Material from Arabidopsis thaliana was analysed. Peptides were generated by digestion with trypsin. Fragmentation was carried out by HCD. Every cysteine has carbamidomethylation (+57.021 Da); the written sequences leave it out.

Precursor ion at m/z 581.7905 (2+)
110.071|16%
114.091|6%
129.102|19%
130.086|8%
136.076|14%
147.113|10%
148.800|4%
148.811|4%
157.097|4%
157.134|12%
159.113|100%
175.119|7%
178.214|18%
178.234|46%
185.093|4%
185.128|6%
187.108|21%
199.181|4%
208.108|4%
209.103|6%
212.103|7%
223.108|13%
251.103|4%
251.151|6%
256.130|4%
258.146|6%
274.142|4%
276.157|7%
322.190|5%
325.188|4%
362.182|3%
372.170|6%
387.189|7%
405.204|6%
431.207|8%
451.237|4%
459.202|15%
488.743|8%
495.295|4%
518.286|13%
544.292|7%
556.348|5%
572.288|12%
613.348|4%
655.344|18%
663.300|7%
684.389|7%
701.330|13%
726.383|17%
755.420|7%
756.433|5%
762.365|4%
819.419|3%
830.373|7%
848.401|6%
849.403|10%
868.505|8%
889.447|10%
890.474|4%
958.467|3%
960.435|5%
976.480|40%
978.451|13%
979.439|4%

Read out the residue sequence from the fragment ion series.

At charge 2+, a precursor m/z of 581.7905 gives a neutral mass of 1161.566 Da.

y ions: C-terminus first, starting mass water plus a proton (19.018):
y1 147.113: +128.095 = K
y2 276.157: +129.044 = E
y3 405.204: +129.047 = E
y4 518.286: +113.082 = L/I
y5 655.344: +137.058 = H
y6 726.383: +71.039 = A
y7 889.447: +163.064 = Y
y8 976.480: +87.033 = S
From: last y ion; to: whole peptide (MH+); difference: 186.09 = maybe W, or S + V; order not shown

Starting from a proton (1.007), the b series reads from the N-terminus:
b2 187.108: +186.101 = maybe S + V; order not shown
b3 274.142: +87.034 = S

Together the steps give <186.101>SYAHLEEK, with each open stretch written as its mass. Any L could be I.

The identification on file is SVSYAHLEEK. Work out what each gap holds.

The gap of 186.101 is SV, calculated 186.100.
Its calculated mass is 1161.567 Da, and the precursor gives 1161.566.

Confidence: 0.99
Assignments:
* 147.113 = y1
* 276.157 = y2
* 405.204 = y3
* 518.286 = y4
* 655.344 = y5
* 726.383 = y6
* 889.447 = y7
* 976.480 = y8
* 488.743 = y8++
* 187.108 = b2
* 274.142 = b3
* 129.102 = y1-H2O
* 130.086 = y1-NH3
* 258.146 = y2-H2O
* 387.189 = y3-H2O
* 958.467 = y8-H2O
* 256.130 = b3-H2O
* 159.113 = a2
* 209.103 = int(AH)
* 223.108 = int(SY-CO)
* 251.103 = int(SY)
* 251.151 = int(HL)
* 322.190 = int(AHL)
* 372.170 = int(YAH)
* 459.202 = int(SYAH)
* 110.071 = H immonium
* 136.076 = Y immonium